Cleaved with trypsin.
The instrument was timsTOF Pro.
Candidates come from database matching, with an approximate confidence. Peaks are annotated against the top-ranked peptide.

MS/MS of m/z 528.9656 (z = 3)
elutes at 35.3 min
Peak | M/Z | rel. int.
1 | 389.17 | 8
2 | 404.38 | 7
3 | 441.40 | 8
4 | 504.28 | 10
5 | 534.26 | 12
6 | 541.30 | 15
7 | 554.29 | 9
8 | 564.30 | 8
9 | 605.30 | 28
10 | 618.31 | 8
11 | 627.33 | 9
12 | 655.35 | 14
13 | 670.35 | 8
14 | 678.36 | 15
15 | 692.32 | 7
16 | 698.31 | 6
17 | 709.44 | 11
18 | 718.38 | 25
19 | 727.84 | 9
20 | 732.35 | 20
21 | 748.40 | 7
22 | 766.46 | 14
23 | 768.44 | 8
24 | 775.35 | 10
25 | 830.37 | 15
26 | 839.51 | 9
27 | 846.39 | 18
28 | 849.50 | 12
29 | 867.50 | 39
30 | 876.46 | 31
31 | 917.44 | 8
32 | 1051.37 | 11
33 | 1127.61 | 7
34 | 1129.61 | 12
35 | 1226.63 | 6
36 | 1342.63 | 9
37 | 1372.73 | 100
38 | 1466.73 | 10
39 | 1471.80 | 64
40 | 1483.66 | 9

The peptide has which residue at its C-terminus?
Lysine, written K.

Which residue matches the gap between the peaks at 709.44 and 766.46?
Observed 57.02, residue mass 57.02, matched to glycine (G).

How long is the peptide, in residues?
It contains 16 residues.

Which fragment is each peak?
- 534.26: y5
- 605.30: y6
- 718.38: y7
- 876.46: y9
- 1129.61: y12
- 1372.73: y14
- 1471.80: y15
- 709.44: b7
- 766.46: b8
- 867.50: b9
- 678.36: y14-NH3++
- 849.50: b9-H2O
- 839.51: a9

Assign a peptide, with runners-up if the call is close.
LVSRPGVGTIAC(cam)GVAK (near certain)

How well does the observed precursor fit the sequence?
The m/z calculates to 528.9679, so the error is -4.3 ppm.